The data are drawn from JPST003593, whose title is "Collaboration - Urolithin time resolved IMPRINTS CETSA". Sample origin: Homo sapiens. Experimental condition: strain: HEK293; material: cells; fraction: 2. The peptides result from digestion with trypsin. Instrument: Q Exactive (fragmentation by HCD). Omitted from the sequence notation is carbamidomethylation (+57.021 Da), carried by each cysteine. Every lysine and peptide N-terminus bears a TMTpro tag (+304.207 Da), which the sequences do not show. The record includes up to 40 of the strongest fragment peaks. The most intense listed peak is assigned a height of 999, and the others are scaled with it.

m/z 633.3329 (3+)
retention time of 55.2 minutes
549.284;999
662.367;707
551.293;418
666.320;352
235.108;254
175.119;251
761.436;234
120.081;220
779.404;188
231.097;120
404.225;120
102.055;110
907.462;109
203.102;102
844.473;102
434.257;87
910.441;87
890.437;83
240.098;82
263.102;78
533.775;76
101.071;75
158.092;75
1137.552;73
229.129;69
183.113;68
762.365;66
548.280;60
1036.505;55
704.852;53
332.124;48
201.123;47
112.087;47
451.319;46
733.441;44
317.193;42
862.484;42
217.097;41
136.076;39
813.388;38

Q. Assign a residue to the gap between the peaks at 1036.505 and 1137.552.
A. The residue mass of threonine (T) is 101.048, which matches the gap of 101.047.

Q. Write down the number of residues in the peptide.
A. 14 amino acid residues.

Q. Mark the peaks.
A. {"Imm-Q": 101.071, "Imm-E": 102.055, "Imm-R-NH3": 112.087, "Imm-F": 120.081, "y1-NH3": 158.092, "y1": 175.119, "internal-VT-H2O": 183.113, "internal-VT": 201.123, "internal-TE-CO": 203.102, "internal-FS-H2O": 217.097, "y2-NH3": 229.129, "internal-TE": 231.097, "internal-FS": 235.108, "internal-DF": 263.102, "y3": 317.193, "y4": 404.225, "b1": 434.257, "b2": 549.284, "y5": 551.293, "b3": 662.367, "y6": 666.320, "a4": 733.441, "b4": 761.436, "y7": 779.404, "b5-H2O": 844.473, "b5": 862.484, "y8-NH3": 890.437, "y8": 907.462, "y9": 1036.505, "y10": 1137.552}

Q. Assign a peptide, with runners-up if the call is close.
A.
1. EDIVTEQIDFSAAR, firm, 99%

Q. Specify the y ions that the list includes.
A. y1, y3, y4, y5, y6, y7, y8, y9 and y10.